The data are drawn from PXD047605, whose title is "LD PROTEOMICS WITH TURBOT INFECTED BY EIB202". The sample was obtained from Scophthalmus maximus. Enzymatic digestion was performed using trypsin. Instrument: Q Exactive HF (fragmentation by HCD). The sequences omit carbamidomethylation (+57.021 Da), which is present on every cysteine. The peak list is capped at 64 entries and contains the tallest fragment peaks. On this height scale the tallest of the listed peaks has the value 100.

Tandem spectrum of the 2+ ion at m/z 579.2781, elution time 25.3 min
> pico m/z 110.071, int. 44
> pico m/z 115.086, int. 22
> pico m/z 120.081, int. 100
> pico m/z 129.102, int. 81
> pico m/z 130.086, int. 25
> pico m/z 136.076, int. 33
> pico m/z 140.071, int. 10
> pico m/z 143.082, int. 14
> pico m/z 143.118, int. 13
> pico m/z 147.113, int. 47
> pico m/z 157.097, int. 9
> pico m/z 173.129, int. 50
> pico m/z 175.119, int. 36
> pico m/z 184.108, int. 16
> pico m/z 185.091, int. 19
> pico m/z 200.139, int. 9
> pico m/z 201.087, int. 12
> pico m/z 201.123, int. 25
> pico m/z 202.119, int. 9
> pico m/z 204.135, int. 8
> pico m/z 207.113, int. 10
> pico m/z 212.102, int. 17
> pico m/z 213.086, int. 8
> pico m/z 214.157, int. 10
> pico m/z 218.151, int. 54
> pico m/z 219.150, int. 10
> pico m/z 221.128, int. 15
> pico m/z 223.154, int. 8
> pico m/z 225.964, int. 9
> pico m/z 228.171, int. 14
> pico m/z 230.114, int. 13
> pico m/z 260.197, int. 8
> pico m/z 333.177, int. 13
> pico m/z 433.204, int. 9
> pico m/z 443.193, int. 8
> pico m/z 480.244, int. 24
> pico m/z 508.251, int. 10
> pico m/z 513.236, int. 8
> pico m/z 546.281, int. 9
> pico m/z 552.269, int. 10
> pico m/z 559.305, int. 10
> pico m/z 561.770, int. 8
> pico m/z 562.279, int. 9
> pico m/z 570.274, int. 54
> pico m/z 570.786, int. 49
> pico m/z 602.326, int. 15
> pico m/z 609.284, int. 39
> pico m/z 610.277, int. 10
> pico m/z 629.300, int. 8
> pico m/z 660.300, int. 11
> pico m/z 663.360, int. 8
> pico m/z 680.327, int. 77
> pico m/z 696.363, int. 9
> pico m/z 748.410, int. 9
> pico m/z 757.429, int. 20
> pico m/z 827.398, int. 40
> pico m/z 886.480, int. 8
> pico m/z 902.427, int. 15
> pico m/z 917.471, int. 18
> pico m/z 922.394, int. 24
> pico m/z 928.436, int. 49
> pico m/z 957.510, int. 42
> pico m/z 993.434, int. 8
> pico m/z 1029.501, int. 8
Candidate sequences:
- QTTFAEFDAK, probability 99%
Modified residues: none
Molecular formula: C52H76N12O18
Calculated mass: 1156.5401 Da
Intensity explained: 54%
Measured neutral mass: 1156.542 Da
Ions assigned: Imm-F = 120.081; y(1)-H2O = 129.102; y(6) = 680.327; y(2) = 218.151; precursor-H2O²⁺ = 570.274; y(8) = 928.436; y(1) = 147.113; y(7) = 827.398; y(5) = 609.284; y(1)-NH3 = 130.086; y(2)-NH3 = 201.123; y(4) = 480.244; b(8)-H2O = 922.394; b(2)-H2O = 212.102; y(3) = 333.177; b(2) = 230.114; internal AE = 201.087; b(6)-H2O = 660.300; a(2) = 202.119; y(2)-H2O = 200.139; b(9)-H2O = 993.434; y(9) = 1029.501; b(2)-NH3 = 213.086